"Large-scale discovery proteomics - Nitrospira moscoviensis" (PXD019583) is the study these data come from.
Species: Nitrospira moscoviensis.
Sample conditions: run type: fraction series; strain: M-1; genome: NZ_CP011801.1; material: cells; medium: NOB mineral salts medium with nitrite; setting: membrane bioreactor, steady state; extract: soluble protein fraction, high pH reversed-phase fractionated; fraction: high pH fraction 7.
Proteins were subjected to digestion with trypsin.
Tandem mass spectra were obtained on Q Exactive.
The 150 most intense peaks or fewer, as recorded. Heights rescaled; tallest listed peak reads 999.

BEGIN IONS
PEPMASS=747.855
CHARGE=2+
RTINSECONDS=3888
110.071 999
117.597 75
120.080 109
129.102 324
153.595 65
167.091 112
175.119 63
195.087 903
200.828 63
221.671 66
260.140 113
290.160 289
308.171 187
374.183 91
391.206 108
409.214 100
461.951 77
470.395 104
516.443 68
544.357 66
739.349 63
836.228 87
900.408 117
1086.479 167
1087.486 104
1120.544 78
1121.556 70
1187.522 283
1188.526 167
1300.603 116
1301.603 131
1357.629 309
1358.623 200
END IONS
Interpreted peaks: 175.12 (y1 +R), 900.41 (y7), 1187.52 (y9 +TW), 1300.60 (y10 +I), 1357.63 (y11 +G), 195.09 (b2 +HG), 308.17 (b3 +I), 409.21 (b4 +T), 1086.48 (b9), 290.16 (b3-18), 391.21 (b4-18), 167.09 (a2), 739.35 (precursor-17^2+), 110.07 (imm(H)), 120.08 (imm(F)), 1087.49 (b9 isotope), 1188.53 (y9 isotope), 1301.60 (y10 isotope), 1358.62 (y11 isotope)
Possible peptides:
#1 HGITWNTFEFSR (99%)
PTMs: none
Calculated monoisotopic mass: 1493.7052 Da
Matched intensity: 77%
Source protein: Uncharacterized protein (NITMOv2_4502, A0A0K2GIW1)
Position in protein: 111-122
Neutral mass: 1493.695 Da
Residues whose order the peaks leave open: N6-E9, F10-S11